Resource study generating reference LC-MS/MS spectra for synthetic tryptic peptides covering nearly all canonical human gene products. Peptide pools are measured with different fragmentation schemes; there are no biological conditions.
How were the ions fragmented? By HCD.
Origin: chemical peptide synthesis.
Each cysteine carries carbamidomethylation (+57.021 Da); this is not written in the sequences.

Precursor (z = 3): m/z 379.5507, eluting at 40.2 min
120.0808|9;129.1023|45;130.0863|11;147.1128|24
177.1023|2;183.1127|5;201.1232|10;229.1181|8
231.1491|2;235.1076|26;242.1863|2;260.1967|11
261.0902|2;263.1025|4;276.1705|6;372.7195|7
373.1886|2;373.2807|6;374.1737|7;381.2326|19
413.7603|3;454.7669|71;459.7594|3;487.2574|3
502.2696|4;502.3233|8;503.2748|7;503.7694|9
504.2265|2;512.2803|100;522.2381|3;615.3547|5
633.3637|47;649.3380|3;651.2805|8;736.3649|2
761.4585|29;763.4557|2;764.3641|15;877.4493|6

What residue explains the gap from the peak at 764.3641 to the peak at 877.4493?
The gap amounts to 113.0852; the matching residue is leucine or isoleucine (L/I) at residue mass 113.0841.

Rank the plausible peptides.
IDFKMEIIK
Certainty: 0.99

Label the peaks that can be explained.
immonium F = 120.0808, y1-18 = 129.1023, y1-17 = 130.0863, y1 = 147.1128, a2 = 201.1232, b2 = 229.1181, int. DF-28 = 235.1076, y2-18 = 242.1863, y2 = 260.1967, int. ME = 261.0902, int. DF = 263.1025, int. FK = 276.1705, y6-17^2 = 372.7195, y3 = 373.2807, b6-17^2 = 374.1737, y6^2 = 381.2326, y7^2 = 454.7669, b4-17 = 487.2574, int. KMEI = 502.2696, y4 = 502.3233, y8-18^2 = 503.2748, y8-17^2 = 503.7694, y8^2 = 512.2803, int. DFKM = 522.2381, y5-18 = 615.3547, y5 = 633.3637, a6 = 736.3649, y6 = 761.4585, b6 = 764.3641, b7 = 877.4493

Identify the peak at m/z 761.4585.
Ion: y6. m/z: 761.4585. Corresponds to the last 6 residues (KMEIIK), charge 1+.

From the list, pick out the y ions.
y1, y2, y3, y4, y5, y6, y7 and y8.

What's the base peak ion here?
That's y8^2 at m/z 512.2803, in other words the last 8 residues (DFKMEIIK), charge 2+.

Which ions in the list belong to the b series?
b2, b6 and b7.